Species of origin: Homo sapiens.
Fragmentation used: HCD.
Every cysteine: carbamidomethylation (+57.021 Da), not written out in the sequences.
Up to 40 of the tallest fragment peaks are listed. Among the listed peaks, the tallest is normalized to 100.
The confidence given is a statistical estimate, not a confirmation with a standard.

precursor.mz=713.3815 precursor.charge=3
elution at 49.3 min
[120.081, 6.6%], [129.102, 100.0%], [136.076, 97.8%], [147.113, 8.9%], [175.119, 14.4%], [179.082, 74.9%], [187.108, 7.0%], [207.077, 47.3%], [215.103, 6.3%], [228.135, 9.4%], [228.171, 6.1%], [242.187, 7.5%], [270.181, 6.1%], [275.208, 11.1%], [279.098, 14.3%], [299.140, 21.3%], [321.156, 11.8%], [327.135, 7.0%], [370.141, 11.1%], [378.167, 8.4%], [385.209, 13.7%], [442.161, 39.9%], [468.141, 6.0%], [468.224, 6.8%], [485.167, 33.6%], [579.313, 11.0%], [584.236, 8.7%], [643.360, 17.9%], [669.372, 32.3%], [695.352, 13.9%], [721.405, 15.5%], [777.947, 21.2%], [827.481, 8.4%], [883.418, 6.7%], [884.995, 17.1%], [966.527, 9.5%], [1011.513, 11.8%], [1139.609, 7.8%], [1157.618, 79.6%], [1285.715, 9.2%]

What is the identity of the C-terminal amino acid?
The residue is lysine (K).

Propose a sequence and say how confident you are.
1. (+43.01)-YYDVLGVKPNATQEELKK - fairly confident

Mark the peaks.
129.102 (y1-18) | 136.076 (Y immonium) | 147.113 (y1) | 179.082 (a1) | 187.108 (internal DV-28) | 207.077 (b1) | 215.103 (internal DV) | 228.171 (internal VK) | 242.187 (internal LK) | 270.181 (internal VLG) | 275.208 (y2) | 279.098 (internal YD) | 370.141 (b2) | 378.167 (internal YDV) | 385.209 (internal DVLG) | 485.167 (b3) | 579.313 (y10(2+)) | 584.236 (b4) | 643.360 (y11(2+)) | 721.405 (y13(2+)) | 777.947 (y14(2+)) | 827.481 (y15(2+)) | 884.995 (y16(2+)) | 966.527 (y17(2+)) | 1139.609 (y10-18) | 1157.618 (y10) | 1285.715 (y11)

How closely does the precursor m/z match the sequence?
The m/z calculates to 713.3758, so the error is +8.0 ppm.